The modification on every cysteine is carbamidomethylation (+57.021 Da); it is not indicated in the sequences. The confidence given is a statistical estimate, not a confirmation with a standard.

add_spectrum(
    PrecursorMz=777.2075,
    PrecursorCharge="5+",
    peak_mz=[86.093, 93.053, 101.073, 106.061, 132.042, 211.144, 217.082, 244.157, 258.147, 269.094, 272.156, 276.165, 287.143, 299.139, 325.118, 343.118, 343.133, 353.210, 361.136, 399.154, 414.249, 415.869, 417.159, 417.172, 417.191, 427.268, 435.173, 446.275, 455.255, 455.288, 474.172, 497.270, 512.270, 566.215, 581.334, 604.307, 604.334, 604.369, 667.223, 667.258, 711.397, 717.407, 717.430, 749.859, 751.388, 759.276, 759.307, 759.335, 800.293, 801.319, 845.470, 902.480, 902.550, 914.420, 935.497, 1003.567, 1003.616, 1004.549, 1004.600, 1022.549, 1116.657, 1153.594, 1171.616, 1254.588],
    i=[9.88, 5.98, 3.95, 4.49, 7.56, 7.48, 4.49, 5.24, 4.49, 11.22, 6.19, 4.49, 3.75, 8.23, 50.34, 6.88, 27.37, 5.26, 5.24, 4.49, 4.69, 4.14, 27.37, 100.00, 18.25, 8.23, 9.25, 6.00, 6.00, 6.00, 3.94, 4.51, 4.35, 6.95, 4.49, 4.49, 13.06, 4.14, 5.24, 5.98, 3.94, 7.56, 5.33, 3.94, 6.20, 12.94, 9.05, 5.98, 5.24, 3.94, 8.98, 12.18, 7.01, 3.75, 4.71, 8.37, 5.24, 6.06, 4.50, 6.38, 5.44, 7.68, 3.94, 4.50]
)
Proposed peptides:
1. GLQGVGPGCTDETLLSAIASALHTSTMPITGQLSAAVEK (0.60)
Labelled peaks:
604.33  y6+
902.48  y9+
86.09  imm L/I
845.47  y8+
717.41  y7+
455.26  b5+
258.15  y2-H2O+
512.27  b6+

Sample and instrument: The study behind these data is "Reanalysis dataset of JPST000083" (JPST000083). The biological source of the sample is Homo sapiens. Sample conditions: strain: 414C2 induced pluripotent stem cell line; material: cells. Proteins were digested with trypsin. Measurements were performed with TripleTOF 5600 as the instrument.